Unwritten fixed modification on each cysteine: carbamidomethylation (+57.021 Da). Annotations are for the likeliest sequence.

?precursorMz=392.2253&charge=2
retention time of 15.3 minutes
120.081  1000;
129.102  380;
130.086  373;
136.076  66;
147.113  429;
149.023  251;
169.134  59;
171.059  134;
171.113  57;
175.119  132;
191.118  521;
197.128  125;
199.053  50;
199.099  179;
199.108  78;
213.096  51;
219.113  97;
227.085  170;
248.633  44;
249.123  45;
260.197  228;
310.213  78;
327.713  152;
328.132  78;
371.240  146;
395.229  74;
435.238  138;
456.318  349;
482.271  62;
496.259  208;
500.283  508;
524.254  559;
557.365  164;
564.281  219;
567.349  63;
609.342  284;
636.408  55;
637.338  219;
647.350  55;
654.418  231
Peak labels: -
Ranked matches: unknown
Neutral mass: 782.436 Da

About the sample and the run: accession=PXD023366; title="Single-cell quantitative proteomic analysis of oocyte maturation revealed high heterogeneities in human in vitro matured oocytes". The sample under study is from Homo sapiens. Experimental condition: material: oocyte (single cell); time: metaphase II; treatment: in vivo maturation. The sample was digested using trypsin. Which instrument and fragmentation? Q Exactive HF and HCD.